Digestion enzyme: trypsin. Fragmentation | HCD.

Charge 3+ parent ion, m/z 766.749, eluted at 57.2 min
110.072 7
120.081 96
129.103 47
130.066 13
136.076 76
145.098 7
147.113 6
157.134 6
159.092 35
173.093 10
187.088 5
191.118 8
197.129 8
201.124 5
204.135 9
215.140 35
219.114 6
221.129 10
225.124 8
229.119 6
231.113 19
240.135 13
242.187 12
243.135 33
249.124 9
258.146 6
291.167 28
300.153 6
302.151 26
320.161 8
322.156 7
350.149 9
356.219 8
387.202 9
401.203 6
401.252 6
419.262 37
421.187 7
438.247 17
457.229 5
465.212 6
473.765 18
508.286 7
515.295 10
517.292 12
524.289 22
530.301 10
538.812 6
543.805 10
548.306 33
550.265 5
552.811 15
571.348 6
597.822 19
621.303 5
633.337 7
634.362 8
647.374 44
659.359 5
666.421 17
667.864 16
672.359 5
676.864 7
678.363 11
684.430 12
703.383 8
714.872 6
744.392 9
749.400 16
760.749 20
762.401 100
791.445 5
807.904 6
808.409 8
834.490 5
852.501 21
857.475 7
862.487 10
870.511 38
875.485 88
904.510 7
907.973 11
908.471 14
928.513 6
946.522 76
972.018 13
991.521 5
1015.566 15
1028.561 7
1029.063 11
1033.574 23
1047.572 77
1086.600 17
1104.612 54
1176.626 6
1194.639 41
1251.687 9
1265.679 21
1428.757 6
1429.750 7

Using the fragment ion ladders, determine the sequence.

Precursor record: m/z 766.749 | charge 3+ | neutral mass 2297.225 Da.

y ladder from the C-terminus, baseline water + proton = 19.018:
y1 147.113: +128.095 = K
y2 204.135: +57.022 = G
y3 291.167: +87.032 = S
y4 419.262: +128.095 = K
y5 548.306: +129.044 = E
y6 647.374: +99.068 = V
y7 762.401: +115.027 = D
y8 875.485: +113.084 = L/I
y9 946.522: +71.037 = A
y10 1047.572: +101.050 = T
y11 1194.639: +147.067 = F
y12 1265.679: +71.040 = A
Final y -> MH+: 1032.55 = a stretch of undetermined residues

We read the b series from the N-terminus, starting from a proton (1.007):
b2 243.135: +242.128 = a gap that may be E + L/I, or K + N (this step gives no order)
b3 356.219: +113.084 = L/I
b5 571.348: +215.129 = a gap that may be K + S (this step gives no order)
b6 684.430: +113.082 = L/I
b7 870.511: +186.081 = W
b8 1033.574: +163.063 = Y
b9 1104.612: +71.038 = A
b10 1251.687: +147.075 = F

Reading, N- to C-terminus: [242.128]L[215.129]LWYAFTALDVEKSGK (unresolved stretches are given as masses). L stands for leucine or isoleucine, which have the same mass.

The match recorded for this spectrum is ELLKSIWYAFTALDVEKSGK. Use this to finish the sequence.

242.128 = EL (calculated 242.127)
215.129 = KS (calculated 215.127)
Its calculated mass is 2297.231 Da, and the precursor gives 2297.225.

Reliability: 0.99
Fragment assignments: 120.081 is immonium F; 129.103 is y1-H2O; 136.076 is immonium Y; 145.098 is internal TA-CO; 147.113 is y1; 159.092 is immonium W; 173.093 is internal TA; 191.118 is internal AF-CO; 201.124 is internal SI; 204.135 is y2; 215.140 is a2; 219.114 is internal AF; 221.129 is internal FT-CO; 225.124 is b2-H2O; 229.119 is internal LD; 231.113 is internal FT-H2O; 240.135 is internal EK-H2O; 242.187 is internal LK; 243.135 is b2; 249.124 is internal FT; 258.146 is internal EK; 291.167 is y3; 300.153 is internal ALD; 302.151 is internal AFT-H2O; 320.161 is internal AFT; 322.156 is internal WY-CO; 350.149 is internal WY; 356.219 is b3; 387.202 is internal SIW; 401.203 is internal TALD; 401.252 is y4-H2O; 419.262 is y4; 421.187 is internal WYA; 438.247 is y8++; 457.229 is internal LDVE; 473.765 is y9++; 508.286 is b8-H2O++; 515.295 is internal KSIW; 517.292 is b8++; 524.289 is y10++; 543.805 is b9-H2O++; 548.306 is y5; 550.265 is internal SIWY; 552.811 is b9++; 571.348 is b5; 597.822 is y11++; 633.337 is y12++; 647.374 is y6; 666.421 is b6-H2O; 667.864 is b11-H2O++; 676.864 is b11++; 684.430 is b6; 703.383 is b12-H2O++; 714.872 is y13++; 744.392 is y7-H2O; 760.749 is parent-H2O+++; 762.401 is y7; 852.501 is b7-H2O; 857.475 is y8-H2O; 870.511 is b7; 875.485 is y8; 907.973 is y16++; 908.471 is y16++ M+1; 928.513 is y9-H2O; 946.522 is y9; 972.018 is y17++; 1015.566 is b8-H2O; 1028.561 is y18++; 1029.063 is y18++ M+1; 1033.574 is b8; 1047.572 is y10; 1086.600 is b9-H2O; 1104.612 is b9; 1176.626 is y11-H2O; 1194.639 is y11; 1251.687 is b10; 1265.679 is y12